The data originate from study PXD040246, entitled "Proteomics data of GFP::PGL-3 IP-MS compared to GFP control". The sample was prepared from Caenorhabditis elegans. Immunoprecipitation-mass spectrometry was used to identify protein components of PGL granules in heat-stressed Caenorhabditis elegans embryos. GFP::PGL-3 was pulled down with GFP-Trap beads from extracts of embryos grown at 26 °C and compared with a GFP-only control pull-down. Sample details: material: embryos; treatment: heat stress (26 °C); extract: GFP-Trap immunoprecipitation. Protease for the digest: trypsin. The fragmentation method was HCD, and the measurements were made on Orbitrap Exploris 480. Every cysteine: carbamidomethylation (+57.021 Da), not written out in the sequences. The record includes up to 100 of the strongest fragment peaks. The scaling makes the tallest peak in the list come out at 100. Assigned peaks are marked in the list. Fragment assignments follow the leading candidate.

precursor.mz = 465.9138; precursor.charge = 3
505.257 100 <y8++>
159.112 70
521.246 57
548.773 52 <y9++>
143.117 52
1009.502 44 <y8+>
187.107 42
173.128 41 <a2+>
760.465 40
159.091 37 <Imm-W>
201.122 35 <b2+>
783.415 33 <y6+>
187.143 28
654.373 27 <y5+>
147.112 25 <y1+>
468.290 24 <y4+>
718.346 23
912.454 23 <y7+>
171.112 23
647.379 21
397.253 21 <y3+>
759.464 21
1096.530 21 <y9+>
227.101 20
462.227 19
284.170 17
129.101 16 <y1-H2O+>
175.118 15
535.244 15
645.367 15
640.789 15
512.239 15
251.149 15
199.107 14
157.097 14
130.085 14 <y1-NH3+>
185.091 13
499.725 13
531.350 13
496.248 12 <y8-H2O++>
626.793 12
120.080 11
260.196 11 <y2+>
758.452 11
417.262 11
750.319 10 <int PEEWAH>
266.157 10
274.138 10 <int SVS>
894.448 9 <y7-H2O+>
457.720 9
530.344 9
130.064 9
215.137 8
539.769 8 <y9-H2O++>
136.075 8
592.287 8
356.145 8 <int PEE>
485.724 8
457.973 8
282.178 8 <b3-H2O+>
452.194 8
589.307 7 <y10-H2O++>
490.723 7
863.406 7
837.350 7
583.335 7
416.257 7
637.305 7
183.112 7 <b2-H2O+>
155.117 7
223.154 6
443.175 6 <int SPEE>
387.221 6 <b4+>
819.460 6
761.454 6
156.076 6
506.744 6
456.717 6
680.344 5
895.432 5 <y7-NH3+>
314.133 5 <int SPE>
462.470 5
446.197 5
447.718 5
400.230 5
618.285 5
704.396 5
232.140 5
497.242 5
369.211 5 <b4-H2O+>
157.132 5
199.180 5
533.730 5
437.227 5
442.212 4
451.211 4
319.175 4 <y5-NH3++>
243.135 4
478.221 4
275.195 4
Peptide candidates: {"LSVSPEEWAHLK": "99%"}
Modified residues: none
Elemental formula: C64H98N16O19
Theoretical neutral mass: 1394.7194 Da
Organism: Caenorhabditis elegans